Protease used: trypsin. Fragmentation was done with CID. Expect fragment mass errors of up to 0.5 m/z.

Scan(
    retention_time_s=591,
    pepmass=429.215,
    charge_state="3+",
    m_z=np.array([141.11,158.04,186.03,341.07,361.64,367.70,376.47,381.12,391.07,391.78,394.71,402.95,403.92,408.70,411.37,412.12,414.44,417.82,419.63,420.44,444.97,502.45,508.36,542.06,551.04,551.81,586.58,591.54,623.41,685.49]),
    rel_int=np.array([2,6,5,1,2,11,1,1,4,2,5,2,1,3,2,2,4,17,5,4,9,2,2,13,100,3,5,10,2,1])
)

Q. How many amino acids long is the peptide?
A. The peptide has 11 residues.

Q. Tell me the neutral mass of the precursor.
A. 1284.623 Da, i.e. (m/z − 1.00728) × 3.

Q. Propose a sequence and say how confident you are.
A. NAPDHKDGYIR (prob. 0.99)

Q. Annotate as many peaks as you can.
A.
186.03  b2
444.97  y7(2+)
508.36  y4
542.06  y9-H2O(2+)
551.04  y9(2+)
586.58  y10(2+)
623.41  y5